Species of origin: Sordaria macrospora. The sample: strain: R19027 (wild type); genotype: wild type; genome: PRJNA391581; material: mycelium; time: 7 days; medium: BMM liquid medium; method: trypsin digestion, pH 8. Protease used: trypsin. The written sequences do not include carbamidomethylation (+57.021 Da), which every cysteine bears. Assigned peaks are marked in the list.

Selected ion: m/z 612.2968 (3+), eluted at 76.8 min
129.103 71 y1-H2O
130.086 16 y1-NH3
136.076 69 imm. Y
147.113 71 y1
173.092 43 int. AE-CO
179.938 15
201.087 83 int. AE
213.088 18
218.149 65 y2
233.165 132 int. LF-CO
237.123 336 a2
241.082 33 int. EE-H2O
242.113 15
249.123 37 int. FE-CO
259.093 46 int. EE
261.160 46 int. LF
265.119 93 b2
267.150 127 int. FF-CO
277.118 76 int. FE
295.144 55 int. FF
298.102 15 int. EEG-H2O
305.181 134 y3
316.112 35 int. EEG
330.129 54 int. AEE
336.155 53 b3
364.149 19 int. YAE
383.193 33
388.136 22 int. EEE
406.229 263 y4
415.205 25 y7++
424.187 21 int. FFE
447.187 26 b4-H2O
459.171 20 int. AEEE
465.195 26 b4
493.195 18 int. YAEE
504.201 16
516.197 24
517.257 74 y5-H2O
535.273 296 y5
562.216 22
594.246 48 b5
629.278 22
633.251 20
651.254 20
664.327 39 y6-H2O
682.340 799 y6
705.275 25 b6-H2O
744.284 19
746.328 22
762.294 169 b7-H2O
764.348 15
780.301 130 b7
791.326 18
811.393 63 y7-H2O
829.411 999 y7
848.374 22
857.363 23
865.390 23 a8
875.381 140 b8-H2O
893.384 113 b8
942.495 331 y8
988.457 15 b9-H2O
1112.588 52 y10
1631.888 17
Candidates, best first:
1. TYAEEEGLLFFETSAK - 0.99
Modified residues: none
Error: +0.7 ppm
Share of listed intensity explained: 94%
Backbone bonds with an ion: 14 of 15
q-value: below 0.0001
Species: Sordaria macrospora
Observed mass: 1833.869 Da
Order taken from the database: T1-Y2